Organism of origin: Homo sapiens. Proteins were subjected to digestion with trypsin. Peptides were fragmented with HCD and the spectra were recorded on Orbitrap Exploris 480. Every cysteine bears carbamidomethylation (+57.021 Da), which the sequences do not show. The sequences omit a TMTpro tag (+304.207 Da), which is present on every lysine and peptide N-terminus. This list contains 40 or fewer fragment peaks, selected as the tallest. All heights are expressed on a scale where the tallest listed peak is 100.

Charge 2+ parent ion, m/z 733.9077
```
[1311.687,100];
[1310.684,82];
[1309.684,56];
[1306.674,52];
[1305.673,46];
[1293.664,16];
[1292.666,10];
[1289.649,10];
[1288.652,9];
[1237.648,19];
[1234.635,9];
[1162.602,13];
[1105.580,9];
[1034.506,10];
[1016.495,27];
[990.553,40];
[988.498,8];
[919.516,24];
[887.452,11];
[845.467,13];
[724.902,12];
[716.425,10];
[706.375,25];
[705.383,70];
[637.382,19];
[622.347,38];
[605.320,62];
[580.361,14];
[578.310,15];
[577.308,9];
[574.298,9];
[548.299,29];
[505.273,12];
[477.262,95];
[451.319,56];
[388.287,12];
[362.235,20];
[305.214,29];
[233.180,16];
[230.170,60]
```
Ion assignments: 451.319 -> y1 +K, 580.361 -> y2 +E, 637.382 -> y3 +G, 919.516 -> y6 +GQP, 990.553 -> y7 +A, 1105.580 -> y8 +D, 362.235 -> b1 +G, 477.262 -> b2 +D, 548.299 -> b3 +A, 605.320 -> b4 +G, 887.452 -> b7 +QPG, 1016.495 -> b8 +E, 716.425 -> y4-H2O, 845.467 -> y5-NH3, 988.498 -> a8, 724.902 -> precursor-H2O^2, 305.214 -> tag ion
First choice: GDAGQPGEK (confidence 99%)
Modifications: only the fixed ones | Elemental formula: C50[13C]14H105N13[15N]4O21 | Error: -0.9 ppm | Share of listed intensity explained: 41% | Precursor neutral mass: 1465.801 Da | Order not shown by the fragments: Q5-P6